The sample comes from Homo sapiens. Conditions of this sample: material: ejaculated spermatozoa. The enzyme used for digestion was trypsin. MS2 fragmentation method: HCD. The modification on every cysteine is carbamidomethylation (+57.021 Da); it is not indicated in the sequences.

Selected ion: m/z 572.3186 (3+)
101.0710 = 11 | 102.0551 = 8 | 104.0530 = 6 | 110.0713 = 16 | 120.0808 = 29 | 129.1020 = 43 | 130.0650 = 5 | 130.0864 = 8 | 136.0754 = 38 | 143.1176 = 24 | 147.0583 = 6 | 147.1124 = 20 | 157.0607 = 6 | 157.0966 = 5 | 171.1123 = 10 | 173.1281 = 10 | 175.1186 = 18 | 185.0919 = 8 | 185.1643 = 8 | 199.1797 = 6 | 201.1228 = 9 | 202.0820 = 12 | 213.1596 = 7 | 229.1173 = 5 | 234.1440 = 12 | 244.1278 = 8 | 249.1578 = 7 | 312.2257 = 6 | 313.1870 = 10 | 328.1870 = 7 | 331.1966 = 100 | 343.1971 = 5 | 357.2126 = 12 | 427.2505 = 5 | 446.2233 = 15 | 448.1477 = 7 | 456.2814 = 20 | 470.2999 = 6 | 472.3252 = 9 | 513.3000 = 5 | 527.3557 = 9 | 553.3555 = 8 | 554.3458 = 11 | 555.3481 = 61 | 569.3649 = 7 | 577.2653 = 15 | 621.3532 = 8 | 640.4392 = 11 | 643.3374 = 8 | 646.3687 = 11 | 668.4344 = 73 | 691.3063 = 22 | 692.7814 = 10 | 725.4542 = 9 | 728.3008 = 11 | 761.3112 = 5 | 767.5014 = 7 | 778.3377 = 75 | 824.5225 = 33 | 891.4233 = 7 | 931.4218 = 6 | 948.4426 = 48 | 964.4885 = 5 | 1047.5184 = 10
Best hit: KDIVVIVGISNMDPSK (confidence 99%)
Modifications: none; Molecular formula: C75H131N19O24S; Bond coverage: 14 of 15; Protein match: Inactive serine protease 54 (PRSS54, Q6PEW0); Residues: 89-104; Species: Homo sapiens; Order taken from the database: K1-D2
Fragment matches: 104.05 (imm M) | 129.10 (y(1)-H2O) | 130.09 (y(1)-NH3) | 143.12 (int. GI-CO) | 147.11 (y(1)) | 157.10 (y(3)-H2O^2+) | 171.11 (int. GI) | 173.13 (int. IS-CO) | 185.09 (int. PS) | 185.16 (int. IV-CO) | 201.12 (int. IS) | 202.08 (int. SN) | 213.16 (int. IV) | 229.12 (int. DI) | 234.14 (y(2)) | 244.13 (b(2)) | 312.23 (int. IVV) | 313.19 (y(3)-H2O) | 328.19 (int. DIV) | 331.20 (y(3)) | 357.21 (b(3)) | 446.22 (y(4)) | 448.15 (int. SNMD) | 456.28 (b(4)) | 527.36 (a(5)) | 555.35 (b(5)) | 577.27 (y(5)) | 640.44 (a(6)) | 668.43 (b(6)) | 691.31 (y(6)) | 761.31 (y(7)-NH3) | 767.50 (b(7)) | 778.34 (y(7)) | 824.52 (b(8)) | 891.42 (y(8)) | 931.42 (y(9)-NH3) | 948.44 (y(9)) | 1047.52 (y(10))